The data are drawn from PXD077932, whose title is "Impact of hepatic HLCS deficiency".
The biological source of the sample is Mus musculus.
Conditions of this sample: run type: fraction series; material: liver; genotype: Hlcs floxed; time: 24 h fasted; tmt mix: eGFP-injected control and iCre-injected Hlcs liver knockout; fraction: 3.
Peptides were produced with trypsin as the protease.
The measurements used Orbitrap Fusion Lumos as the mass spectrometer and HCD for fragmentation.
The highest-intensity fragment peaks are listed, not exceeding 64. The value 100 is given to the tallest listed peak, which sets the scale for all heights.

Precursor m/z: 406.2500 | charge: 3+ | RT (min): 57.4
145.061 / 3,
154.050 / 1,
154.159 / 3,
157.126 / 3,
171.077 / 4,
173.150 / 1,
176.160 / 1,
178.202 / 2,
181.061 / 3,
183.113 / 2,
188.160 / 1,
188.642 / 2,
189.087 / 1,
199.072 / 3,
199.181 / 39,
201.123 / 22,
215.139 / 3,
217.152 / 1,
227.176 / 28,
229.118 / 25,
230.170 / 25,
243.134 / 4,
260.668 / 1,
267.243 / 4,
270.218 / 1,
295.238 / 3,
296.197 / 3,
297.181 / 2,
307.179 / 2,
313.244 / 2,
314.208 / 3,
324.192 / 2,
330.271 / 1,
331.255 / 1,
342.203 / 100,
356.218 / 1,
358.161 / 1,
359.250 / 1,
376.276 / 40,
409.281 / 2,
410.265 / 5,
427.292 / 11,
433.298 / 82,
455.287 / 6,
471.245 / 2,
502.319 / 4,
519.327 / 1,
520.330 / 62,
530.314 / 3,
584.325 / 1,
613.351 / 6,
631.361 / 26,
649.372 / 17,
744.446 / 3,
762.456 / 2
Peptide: ILDLIESGK(tmt)
Reliability: 0.99
Formula: C52[13C]4H98N11[15N]O17
Monoisotopic mass: 1215.7277 Da
Mass error: +0.4 ppm
Explained intensity: 89%
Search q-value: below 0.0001
From protein: Aldehyde dehydrogenase 1A1 (Aldh1a1, P24549)
Identified fragments:
* 342.20 = b3
* 433.30 = y2
* 520.33 = y3
* 376.28 = y1
* 199.18 = a2
* 227.18 = b2
* 631.36 = y4-H2O
* 229.12 = int(LD)
* 230.17 = cleaved tag
* 201.12 = int(LD-CO)
* 649.37 = y4
* 427.29 = a4
* 455.29 = b4
* 502.32 = y3-H2O
* 243.13 = int(IE)
* 215.14 = int(IE-CO)
* 744.45 = y5-H2O
* 314.21 = a3
* 145.06 = int(SG)
* 188.64 = y1++
* 324.19 = b3-H2O
* 471.25 = int(DLIE)
* 762.46 = y5
* 260.67 = y3++
* 217.15 = y2++
* 359.25 = y1-NH3
* 356.22 = int(LIE)